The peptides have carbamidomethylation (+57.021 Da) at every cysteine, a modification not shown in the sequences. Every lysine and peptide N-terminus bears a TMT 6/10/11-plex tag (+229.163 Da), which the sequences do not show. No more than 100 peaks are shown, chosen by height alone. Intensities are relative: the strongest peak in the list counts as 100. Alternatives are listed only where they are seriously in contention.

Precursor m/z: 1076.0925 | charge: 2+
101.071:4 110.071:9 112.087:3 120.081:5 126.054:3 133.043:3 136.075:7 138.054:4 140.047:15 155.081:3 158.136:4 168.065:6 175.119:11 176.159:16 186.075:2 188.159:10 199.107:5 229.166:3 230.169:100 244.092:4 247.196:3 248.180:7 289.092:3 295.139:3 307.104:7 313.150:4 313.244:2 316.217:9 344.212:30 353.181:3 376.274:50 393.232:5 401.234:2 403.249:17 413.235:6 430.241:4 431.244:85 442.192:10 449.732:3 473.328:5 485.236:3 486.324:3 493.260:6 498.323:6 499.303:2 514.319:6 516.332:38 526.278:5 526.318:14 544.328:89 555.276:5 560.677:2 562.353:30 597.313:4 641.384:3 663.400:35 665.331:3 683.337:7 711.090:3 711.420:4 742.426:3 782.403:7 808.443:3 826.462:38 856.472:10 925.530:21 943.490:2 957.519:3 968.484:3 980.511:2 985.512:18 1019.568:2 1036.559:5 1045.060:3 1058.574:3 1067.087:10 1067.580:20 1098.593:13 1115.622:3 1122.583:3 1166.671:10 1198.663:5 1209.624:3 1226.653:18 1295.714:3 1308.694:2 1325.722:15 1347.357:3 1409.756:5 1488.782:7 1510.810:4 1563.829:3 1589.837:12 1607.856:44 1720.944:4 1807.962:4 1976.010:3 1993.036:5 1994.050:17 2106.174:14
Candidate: NSLPTNELQVYTWK
Probability: 99%
Calculated mass: 2150.1777 Da
Precursor error: -3.4 ppm
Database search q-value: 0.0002
Protein: 18 kDa Sin3-associated polypeptide (NEMVEDRAFT_v1g226633, A7RY60)
Protein positions: 45-58
Taxon: Nematostella vectensis
Precursor neutral mass: 2150.170 Da
What each peak is: 101.07 [Q immonium], 136.08 [Y immonium], 199.11 [int PT], 230.17 [tag ion], 244.09 [int NE], 295.14 [int PTN-18], 313.15 [int PTN], 316.22 [a1], 344.21 [b1], 376.27 [y1], 403.25 [a2], 413.24 [b2-18], 431.24 [b2], 442.19 [int PTNE], 485.24 [int NELQ], 516.33 [a3], 526.32 [b3-18], 544.33 [b3], 555.28 [int PTNEL], 562.35 [y2], 641.38 [b4], 663.40 [y3], 683.34 [int PTNELQ], 742.43 [b5], 826.46 [y4], 856.47 [b6], 925.53 [y5], 957.52 [a7], 968.48 [b7-17], 985.51 [b7], 1036.56 [y6-17], 1067.09 [prec-18(2+)], 1067.58 [prec-17(2+)], 1098.59 [b8], 1166.67 [y7], 1198.66 [a9], 1209.62 [b9-17], 1226.65 [b9], 1295.71 [y8], 1308.69 [b10-17], 1325.72 [b10], 1409.76 [y9], 1488.78 [b11], 1510.81 [y10], 1589.84 [b12], 1607.86 [y11], 1720.94 [y12], 1807.96 [y13]

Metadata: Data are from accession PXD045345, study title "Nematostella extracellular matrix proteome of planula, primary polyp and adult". The sample derives from Nematostella vectensis. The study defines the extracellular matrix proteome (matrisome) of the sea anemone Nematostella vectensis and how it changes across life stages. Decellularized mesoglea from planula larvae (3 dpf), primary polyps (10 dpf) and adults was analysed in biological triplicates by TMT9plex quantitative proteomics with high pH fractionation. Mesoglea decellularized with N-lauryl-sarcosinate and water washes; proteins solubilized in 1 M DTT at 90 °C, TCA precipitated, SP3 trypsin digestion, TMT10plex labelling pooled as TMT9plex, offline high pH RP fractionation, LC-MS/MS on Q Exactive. Experimental condition: material: decellularized mesoglea (extracellular matrix). Digestion protease: trypsin. Spectrometer: Q Exactive.